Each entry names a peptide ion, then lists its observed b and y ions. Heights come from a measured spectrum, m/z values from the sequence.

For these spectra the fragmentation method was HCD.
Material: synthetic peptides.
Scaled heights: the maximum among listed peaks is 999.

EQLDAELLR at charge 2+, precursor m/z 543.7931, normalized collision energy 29
175.119 120 <y1>
258.108 260 <b2>
288.203 180 <y2>
371.193 20 <b3>
401.287 270 <y3>
415.243 60 <y7++>
530.330 340 <y4>
601.367 649 <y5>
716.394 999 <y6>
829.478 879 <y7>

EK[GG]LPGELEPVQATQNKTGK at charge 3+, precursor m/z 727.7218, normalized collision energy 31
147.113 20 <y1>
204.134 40 <y2>
243.140 30 <b3++>
305.182 80 <y3>
372.188 160 <b2>
388.717 10 <y7++>
424.235 20 <y8++>
433.277 30 <y4>
485.272 310 <b3>
488.265 50 <y9++>
505.761 20 <b8++>
537.799 10 <y10++>
547.320 60 <y5>
586.325 350 <y11++>
650.846 20 <y12++>
675.378 30 <y6>
707.388 50 <y13++>
768.389 100 <b6>
771.910 20 <y14++>
776.426 120 <y7>
800.420 60 <y15++>
847.463 200 <y8>
848.947 999 <y16++>
881.473 70 <b7>
905.489 250 <y17++>
975.522 200 <y9>
1010.515 130 <b8>
1074.590 40 <y10>
1171.643 350 <y11>
1300.686 50 <y12>
1599.834 10 <y15>

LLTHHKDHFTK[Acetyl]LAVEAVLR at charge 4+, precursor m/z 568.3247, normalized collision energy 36
175.119 360 <y1>
227.175 50 <b2>
288.203 190 <y2>
387.271 180 <y3>
458.309 529 <y4>
465.282 30 <b4>
467.586 90 <b11+++>
565.299 50 <b9++>
587.351 999 <y5>
602.341 40 <b5>
615.823 110 <b10++>
686.420 430 <y6>
700.875 529 <b11++>
757.417 390 <b12++>
792.936 210 <b13++>
845.463 30 <b7>

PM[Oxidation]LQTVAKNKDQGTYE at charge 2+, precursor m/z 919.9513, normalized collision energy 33
148.060 30 <y1>
245.095 999 <b2>
311.124 190 <y2>
358.180 340 <b3>
412.171 30 <y3>
469.193 40 <y4>
486.238 290 <b4>
564.316 20 <b10++>
587.286 100 <b5>
597.251 70 <y5>
621.829 60 <b11++>
677.336 30 <y12++>
685.858 50 <b12++>
686.354 80 <b6>
712.278 30 <y6>
714.369 40 <b13++>
741.365 30 <y13++>
757.391 80 <b7>
764.893 120 <b14++>
797.907 90 <y14++>
840.373 110 <y7>
846.425 100 <b15++>
871.425 40 <y15++>
885.486 60 <b8>
954.416 180 <y8>
1082.511 200 <y9>
1127.624 30 <b10>
1153.548 350 <y10>
1242.651 40 <b11>
1252.617 170 <y11>
1353.664 190 <y12>
1481.723 40 <y13>
1594.807 90 <y14>

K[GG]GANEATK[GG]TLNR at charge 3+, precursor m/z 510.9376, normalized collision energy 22
175.119 100 <y1>
289.162 230 <y2>
300.167 30 <b2>
307.648 50 <b5++>
343.167 110 <b6++>
371.204 50 <b3>
373.219 280 <y5++>
393.691 100 <b7++>
402.246 270 <y3>
423.743 609 <y6++>
459.262 200 <y7++>
485.247 100 <b4>
503.294 999 <y4>
514.760 470 <b8++>
523.783 30 <y8++>
565.283 170 <b9++>
614.289 420 <b5>
616.323 70 <y10++>
621.826 150 <b10++>
644.834 90 <y11++>
678.847 120 <b11++>
685.326 440 <b6>
745.432 270 <y5>
786.374 250 <b7>
846.479 360 <y6>
917.516 40 <y7>

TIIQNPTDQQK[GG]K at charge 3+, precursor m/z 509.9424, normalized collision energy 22
147.113 20 <y1>
215.139 260 <b2>
328.223 20 <b3>
389.251 10 <y2>
479.751 80 <y7++>
517.309 20 <y3>
536.773 80 <y8++>
570.325 40 <b5>
600.802 100 <y9++>
645.368 40 <y4>
657.344 999 <y10++>
713.886 30 <y11++>
760.395 70 <y5>
861.442 10 <y6>
958.495 80 <y7>
1072.538 70 <y8>

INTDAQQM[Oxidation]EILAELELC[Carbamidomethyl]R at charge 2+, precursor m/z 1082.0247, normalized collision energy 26
175.119 140 <y1>
228.134 110 <b2>
329.182 90 <b3>
335.150 330 <y2>
444.209 150 <b4>
448.234 380 <y3>
515.246 120 <b5>
577.276 509 <y4>
643.305 210 <b6>
690.360 539 <y5>
760.876 60 <y12++>
771.363 200 <b7>
819.403 729 <y6>
824.905 100 <y13++>
860.424 100 <y14++>
890.440 999 <y7>
917.937 20 <y15++>
918.399 110 <b8>
968.461 300 <y16++>
1003.524 999 <y8>
1025.483 100 <y17++>
1047.441 200 <b9>
1116.608 340 <y9>
1160.525 340 <b10>
1245.651 350 <y10>
1273.609 230 <b11>
1344.646 150 <b12>
1392.686 360 <y11>
1473.689 110 <b13>
1520.745 300 <y12>
1586.773 70 <b14>
1648.803 100 <y13>
1719.840 30 <y14>

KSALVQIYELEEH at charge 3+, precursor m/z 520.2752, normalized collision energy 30
156.077 470 <y1>
216.134 10 <b2>
250.166 50 <b5++>
264.127 50 <y4++>
285.119 300 <y2>
287.171 30 <b3>
314.195 310 <b6++>
370.737 50 <b7++>
400.255 430 <b4>
410.180 230 <y6++>
414.162 280 <y3>
452.269 20 <b8++>
466.722 30 <y7++>
499.324 709 <b5>
527.246 659 <y4>
627.382 999 <b6>
656.289 709 <y5>
740.466 609 <b7>
819.352 809 <y6>
903.530 50 <b8>
932.436 230 <y7>
1032.572 40 <b9>
1060.495 10 <y8>

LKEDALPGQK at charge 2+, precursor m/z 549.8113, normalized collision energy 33
147.113 200 <y1>
242.186 180 <b2>
275.171 40 <y2>
332.193 60 <y3>
371.229 90 <b3>
429.246 999 <y4>
486.256 10 <b4>
493.269 310 <y9++>
542.330 90 <y5>
557.293 90 <b5>
613.367 120 <y6>
670.377 80 <b6>
728.394 200 <y7>
857.436 639 <y8>
985.531 50 <y9>

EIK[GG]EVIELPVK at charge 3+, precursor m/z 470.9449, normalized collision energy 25
147.113 60 <y1>
172.121 10 <y3++>
228.663 10 <y4++>
243.134 80 <b2>
246.181 20 <y2>
343.234 400 <y3>
349.726 170 <y6++>
357.195 10 <b5++>
399.260 20 <y7++>
456.318 290 <y4>
485.272 20 <b3>
584.850 160 <y9++>
585.361 999 <y5>
614.314 40 <b4>
641.392 10 <y10++>
698.445 579 <y6>
713.383 130 <b5>
797.513 80 <y7>
826.467 30 <b6>
926.556 20 <y8>
955.509 20 <b7>

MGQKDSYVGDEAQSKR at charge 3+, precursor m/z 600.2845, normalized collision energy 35
175.119 500 <y1>
189.069 60 <b2>
295.174 100 <y5++>
303.214 30 <y2>
317.128 70 <b3>
359.696 80 <y6++>
390.246 250 <y3>
417.209 70 <y7++>
445.720 160 <y8++>
495.254 100 <y9++>
518.305 290 <y4>
541.235 50 <b10++>
560.250 70 <b5>
589.342 460 <y5>
647.282 130 <b6>
677.815 60 <y12++>
718.384 290 <y6>
741.863 130 <y13++>
810.345 400 <b7>
833.411 190 <y7>
834.403 130 <y15++>
890.433 999 <y8>
909.413 40 <b8>
989.501 140 <y9>
1081.462 80 <b10>
1354.623 30 <y12>

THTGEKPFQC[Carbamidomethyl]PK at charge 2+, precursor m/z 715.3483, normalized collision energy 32
147.113 59 <y1>
239.114 999 <b2>
244.166 323 <y2>
340.162 176 <b3>
397.183 15 <b4>
404.196 162 <y3>
526.226 103 <b5>
532.255 44 <y4>
593.769 29 <b10++>
596.295 176 <y10++>
654.321 103 <b6>
664.824 162 <y11++>
679.323 15 <y5>
776.376 500 <y6>
898.442 29 <b8>
904.471 147 <y7>
1026.500 29 <b9>
1033.514 29 <y8>
1090.535 294 <y9>
1186.531 88 <b10>
1191.583 543 <y10>

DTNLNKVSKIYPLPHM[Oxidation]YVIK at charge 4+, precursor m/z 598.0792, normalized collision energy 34
147.113 999 <y1>
217.082 534 <b2>
260.197 409 <y2>
331.125 318 <b3>
359.265 57 <y3>
403.715 57 <y6++>
444.209 125 <b4>
452.241 818 <y7++>
557.310 738 <y9++>
574.318 68 <b15+++>
623.329 193 <b16+++>
638.842 500 <y10++>
649.369 216 <y16+++>
669.364 261 <y5>
687.064 170 <y17+++>
725.078 136 <y18+++>
743.917 68 <b13++>
748.401 79 <b19+++>
759.431 91 <y12++>
785.415 170 <b7>
802.947 159 <y13++>
806.423 182 <y6>
852.481 91 <y14++>
903.476 818 <y7>
973.550 79 <y16++>
1000.542 91 <b9>
1016.560 91 <y8>
1113.626 340 <b10>
1276.690 57 <b11>